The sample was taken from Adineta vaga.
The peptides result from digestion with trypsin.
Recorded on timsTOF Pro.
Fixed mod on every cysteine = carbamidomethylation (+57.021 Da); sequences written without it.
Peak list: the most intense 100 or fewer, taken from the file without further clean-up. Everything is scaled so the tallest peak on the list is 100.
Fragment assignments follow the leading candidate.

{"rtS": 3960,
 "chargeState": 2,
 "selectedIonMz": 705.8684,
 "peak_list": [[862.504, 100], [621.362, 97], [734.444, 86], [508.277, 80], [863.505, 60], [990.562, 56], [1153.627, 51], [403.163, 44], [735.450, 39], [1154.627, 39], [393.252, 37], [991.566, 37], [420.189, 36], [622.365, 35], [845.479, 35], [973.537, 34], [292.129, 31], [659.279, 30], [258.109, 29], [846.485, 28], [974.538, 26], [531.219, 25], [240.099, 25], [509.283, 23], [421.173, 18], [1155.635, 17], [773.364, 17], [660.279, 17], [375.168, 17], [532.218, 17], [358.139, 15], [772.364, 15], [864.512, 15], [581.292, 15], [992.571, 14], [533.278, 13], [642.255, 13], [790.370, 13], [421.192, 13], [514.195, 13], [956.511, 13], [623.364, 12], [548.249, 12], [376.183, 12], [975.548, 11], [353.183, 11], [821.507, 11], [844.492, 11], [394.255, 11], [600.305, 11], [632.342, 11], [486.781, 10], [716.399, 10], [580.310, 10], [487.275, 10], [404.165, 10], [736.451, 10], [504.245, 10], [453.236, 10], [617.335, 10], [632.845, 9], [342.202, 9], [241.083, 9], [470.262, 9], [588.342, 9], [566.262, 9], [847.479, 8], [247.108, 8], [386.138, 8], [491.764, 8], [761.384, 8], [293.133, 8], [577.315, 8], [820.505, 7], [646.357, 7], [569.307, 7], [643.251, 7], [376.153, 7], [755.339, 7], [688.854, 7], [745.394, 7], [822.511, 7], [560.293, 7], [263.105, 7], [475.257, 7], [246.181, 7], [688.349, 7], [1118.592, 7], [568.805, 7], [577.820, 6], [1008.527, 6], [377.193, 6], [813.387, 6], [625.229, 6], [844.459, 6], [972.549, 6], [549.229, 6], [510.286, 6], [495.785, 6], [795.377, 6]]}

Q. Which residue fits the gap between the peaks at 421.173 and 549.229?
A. Gap: 128.056 | Match: glutamine (Q) | Residue mass: 128.059

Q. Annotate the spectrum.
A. 246.18 is y2 +VK, 393.25 is y3 +F, 508.28 is y4 +D, 621.36 is y5 +I, 734.44 is y6 +I, 862.50 is y7 +Q, 990.56 is y8 +Q, 495.79 is y8++, 1153.63 is y9 +Y, 577.32 is y9++, 258.11 is b2 +EQ, 421.17 is b3 +Y, 549.23 is b4 +Q, 790.37 is b6 +QI, 844.49 is y7-H2O, 845.48 is y7-NH3, 972.55 is y8-H2O, 973.54 is y8-NH3, 486.78 is y8-H2O++, 487.28 is y8-NH3++, 568.81 is y9-NH3++, 632.34 is y10-H2O++, 240.10 is b2-H2O, 241.08 is b2-NH3, 403.16 is b3-H2O, 531.22 is b4-H2O, 659.28 is b5-H2O, 772.36 is b6-H2O, 263.11 is int. DF, 292.13 is int. QY, 342.20 is int. IID, 420.19 is int. QYQ, 470.26 is int. QIID, 475.26 is int. IDFV, 548.25 is int. QYQQ, 293.13 is int. QY 13C, 394.26 is y3 13C, 404.17 is b3-H2O 13C, 421.19 is int. QYQ 13C, 509.28 is y4 13C, 510.29 is y4 13C2, 532.22 is b4-H2O 13C, 569.31 is y9-NH3++ 13C, 577.82 is y9++ 13C, 622.37 is y5 13C, 623.36 is y5 13C2, 632.85 is y10-H2O++ 13C, 660.28 is b5-H2O 13C, 735.45 is y6 13C, 736.45 is y6 13C2, 846.49 is y7-NH3 13C, 863.51 is y7 13C, 864.51 is y7 13C2, 974.54 is y8-NH3 13C, 975.55 is y8-NH3 13C2, 991.57 is y8 13C, 992.57 is y8 13C2, 1154.63 is y9 13C, 1155.64 is y9 13C2

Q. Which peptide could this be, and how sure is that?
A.
* EQYQQIIDFVK	99%

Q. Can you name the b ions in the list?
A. b2, b3, b4 and b6.